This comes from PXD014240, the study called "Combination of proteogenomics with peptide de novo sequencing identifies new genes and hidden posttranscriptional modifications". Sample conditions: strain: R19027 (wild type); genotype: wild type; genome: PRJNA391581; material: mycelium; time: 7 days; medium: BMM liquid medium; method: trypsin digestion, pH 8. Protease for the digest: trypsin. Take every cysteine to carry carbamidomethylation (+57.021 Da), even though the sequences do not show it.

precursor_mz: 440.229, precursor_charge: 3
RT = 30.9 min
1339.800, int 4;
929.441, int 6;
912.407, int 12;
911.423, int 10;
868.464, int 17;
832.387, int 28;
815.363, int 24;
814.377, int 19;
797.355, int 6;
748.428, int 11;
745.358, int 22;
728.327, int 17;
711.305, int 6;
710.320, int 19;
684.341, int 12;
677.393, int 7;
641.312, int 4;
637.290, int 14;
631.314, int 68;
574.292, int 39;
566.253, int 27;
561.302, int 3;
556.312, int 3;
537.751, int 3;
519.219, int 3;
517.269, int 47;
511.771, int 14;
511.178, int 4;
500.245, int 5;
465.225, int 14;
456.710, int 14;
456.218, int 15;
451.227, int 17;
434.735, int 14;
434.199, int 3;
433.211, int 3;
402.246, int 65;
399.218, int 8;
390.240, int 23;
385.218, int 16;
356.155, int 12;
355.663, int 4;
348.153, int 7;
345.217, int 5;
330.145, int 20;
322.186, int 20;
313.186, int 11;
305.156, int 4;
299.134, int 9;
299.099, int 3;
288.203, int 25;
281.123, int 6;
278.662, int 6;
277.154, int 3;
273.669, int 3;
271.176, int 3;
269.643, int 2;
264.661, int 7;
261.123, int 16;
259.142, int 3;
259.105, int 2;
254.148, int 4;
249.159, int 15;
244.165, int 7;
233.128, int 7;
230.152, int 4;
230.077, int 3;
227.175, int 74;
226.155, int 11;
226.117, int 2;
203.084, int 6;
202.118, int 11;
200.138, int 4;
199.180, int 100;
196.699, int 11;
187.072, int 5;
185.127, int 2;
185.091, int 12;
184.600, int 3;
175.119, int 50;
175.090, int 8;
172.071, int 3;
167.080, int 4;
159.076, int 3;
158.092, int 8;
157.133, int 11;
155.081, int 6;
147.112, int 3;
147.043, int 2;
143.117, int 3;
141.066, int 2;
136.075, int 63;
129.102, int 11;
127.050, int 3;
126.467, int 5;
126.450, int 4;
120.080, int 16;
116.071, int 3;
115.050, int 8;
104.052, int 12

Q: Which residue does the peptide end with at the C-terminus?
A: Arginine, i.e. R.

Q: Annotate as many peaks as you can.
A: [(175.119, "y1 +R"), (288.203, "y2 +I"), (402.246, "y3 +N"), (517.269, "y4 +D"), (259.142, "y4++"), (574.292, "y5 +G"), (631.314, "y6 +G"), (745.358, "y7 +N"), (832.387, "y8 +S"), (929.441, "y9 +P"), (465.225, "y9++"), (227.175, "b2 +II"), (390.240, "b3 +Y"), (158.092, "y1-NH3"), (271.176, "y2-NH3"), (385.218, "y3-NH3"), (500.245, "y4-NH3"), (728.327, "y7-NH3"), (814.377, "y8-H2O"), (815.363, "y8-NH3"), (911.423, "y9-H2O"), (912.407, "y9-NH3"), (456.218, "y9-H2O++"), (456.710, "y9-NH3++"), (537.751, "y10-H2O++"), (556.312, "b5-H2O"), (199.180, "a2"), (115.050, "internal-GG"), (167.080, "internal-PS-H2O"), (172.071, "internal-NG"), (185.091, "internal-PS"), (230.077, "internal-DN"), (233.128, "internal-YP-CO"), (249.159, "internal-IY-CO"), (259.105, "internal-SNG"), (261.123, "internal-YP"), (277.154, "internal-IY"), (281.123, "internal-PSN-H2O"), (299.134, "internal-PSN"), (330.145, "internal-YPS-H2O"), (348.153, "internal-YPS"), (356.155, "internal-PSNG"), (136.075, "immonium Y")]

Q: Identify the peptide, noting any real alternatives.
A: IIYPSNGGDNIR
Certainty: 0.99
Other candidates: none close

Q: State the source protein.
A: NADP-dependent oxidoreductase domain-containing protein (SMACR_09251, A0A8S8ZJJ8), residues 120 to 131.

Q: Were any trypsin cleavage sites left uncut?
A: No missed cleavages.

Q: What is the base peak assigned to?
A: You are looking at a2 at m/z 199.180, which corresponds to the first 2 residues (II), charge 1+, minus CO.